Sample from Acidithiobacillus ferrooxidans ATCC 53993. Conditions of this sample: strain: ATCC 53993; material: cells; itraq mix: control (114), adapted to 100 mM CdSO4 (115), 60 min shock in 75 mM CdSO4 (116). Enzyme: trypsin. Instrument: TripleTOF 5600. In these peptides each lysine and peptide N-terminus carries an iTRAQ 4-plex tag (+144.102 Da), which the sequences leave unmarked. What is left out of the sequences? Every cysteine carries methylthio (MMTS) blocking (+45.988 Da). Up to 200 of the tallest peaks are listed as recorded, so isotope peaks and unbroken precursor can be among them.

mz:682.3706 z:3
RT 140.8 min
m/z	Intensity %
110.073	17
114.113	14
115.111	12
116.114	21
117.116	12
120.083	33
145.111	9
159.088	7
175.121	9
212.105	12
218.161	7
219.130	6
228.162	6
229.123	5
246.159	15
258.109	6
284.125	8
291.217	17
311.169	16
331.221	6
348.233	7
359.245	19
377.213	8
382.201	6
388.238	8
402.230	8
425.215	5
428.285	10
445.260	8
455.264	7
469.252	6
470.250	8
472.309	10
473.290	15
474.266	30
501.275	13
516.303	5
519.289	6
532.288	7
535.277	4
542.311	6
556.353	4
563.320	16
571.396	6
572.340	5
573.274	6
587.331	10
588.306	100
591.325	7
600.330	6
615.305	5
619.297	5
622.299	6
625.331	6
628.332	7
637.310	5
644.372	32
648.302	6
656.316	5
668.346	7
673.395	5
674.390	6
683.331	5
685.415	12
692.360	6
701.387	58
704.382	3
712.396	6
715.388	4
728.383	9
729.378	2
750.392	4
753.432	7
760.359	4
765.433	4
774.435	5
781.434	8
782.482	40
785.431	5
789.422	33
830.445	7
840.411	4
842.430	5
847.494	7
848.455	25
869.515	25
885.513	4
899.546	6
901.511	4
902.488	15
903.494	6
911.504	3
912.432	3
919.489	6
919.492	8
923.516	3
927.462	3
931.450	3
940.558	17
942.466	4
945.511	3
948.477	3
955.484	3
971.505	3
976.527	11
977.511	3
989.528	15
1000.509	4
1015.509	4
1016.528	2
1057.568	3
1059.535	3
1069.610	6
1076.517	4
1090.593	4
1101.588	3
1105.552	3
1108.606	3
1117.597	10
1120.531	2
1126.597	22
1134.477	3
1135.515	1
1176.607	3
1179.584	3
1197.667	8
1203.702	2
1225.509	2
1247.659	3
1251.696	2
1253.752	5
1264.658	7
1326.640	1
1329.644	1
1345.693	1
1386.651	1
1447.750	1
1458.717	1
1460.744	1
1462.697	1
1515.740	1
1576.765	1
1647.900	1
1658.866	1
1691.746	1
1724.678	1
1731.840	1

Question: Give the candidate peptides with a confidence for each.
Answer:
1) TLNDLFAGEASPNVIALR	0.99

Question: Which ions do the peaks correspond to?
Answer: 114.113 tag reporter | 115.111 tag reporter | 116.114 tag reporter | 117.116 tag reporter | 120.083 immonium F | 145.111 tag ion | 175.121 y1 | 218.161 a1 | 246.159 b1 | 258.109 int(AGE) | 359.245 b2 | 473.290 b3 | 571.396 y5 | 588.306 b4 | 701.387 b5 | 782.482 y7 | 830.445 b6-H2O | 848.455 b6 | 869.515 y8 | 901.511 b7-H2O | 902.488 b7-NH3 | 903.494 b7-NH3 iso1 | 919.492 b7 | 940.558 y9 | 976.527 b8 | 1069.610 y10 | 1105.552 b9 | 1108.606 y11-H2O | 1176.607 b10 | 1197.667 y12

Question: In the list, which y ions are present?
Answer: y1, y5, y7, y8, y9, y10 and y12.